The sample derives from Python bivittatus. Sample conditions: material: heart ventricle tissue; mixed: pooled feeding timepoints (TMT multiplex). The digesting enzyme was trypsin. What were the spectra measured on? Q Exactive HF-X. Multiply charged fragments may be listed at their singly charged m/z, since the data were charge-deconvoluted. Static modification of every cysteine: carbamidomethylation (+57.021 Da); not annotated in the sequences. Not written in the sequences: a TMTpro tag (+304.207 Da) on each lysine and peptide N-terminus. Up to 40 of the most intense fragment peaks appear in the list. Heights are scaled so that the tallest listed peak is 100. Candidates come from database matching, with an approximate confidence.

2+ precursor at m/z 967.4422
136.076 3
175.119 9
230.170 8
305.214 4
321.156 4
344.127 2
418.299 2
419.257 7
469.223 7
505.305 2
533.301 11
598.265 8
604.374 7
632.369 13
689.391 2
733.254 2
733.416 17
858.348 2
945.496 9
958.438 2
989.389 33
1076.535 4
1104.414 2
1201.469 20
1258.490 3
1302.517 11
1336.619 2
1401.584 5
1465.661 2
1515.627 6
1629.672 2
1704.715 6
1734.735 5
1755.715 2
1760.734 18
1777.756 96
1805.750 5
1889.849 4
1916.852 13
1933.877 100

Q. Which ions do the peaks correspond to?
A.
m/z 136.076: imm. Y
m/z 175.119: y1
m/z 305.214: whole tag
m/z 321.156: y2-NH3
m/z 344.127: PDM internal
m/z 419.257: b1
m/z 469.223: y3
m/z 505.305: a2
m/z 533.301: b2
m/z 598.265: y4
m/z 604.374: a3
m/z 632.369: b3
m/z 733.254: PDMMEE internal
m/z 733.416: b4
m/z 858.348: y6
m/z 945.496: b6
m/z 958.438: precursor-H2O^2+
m/z 989.389: y7
m/z 1076.535: b7
m/z 1104.414: y8
m/z 1201.469: y9
m/z 1302.517: y10
m/z 1336.619: b9
m/z 1401.584: y11
m/z 1465.661: b10
m/z 1515.627: y12
m/z 1933.877: precursor

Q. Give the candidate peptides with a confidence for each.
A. NNVTPDMMEEMYR
Estimated probability: 99%

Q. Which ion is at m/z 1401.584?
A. m/z 1401.584 is y11: the last 11 residues (VTPDMMEEMYR), charge 1+.

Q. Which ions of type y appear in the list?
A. y1, y3, y4, y6, y7, y8, y9, y10, y11 and y12.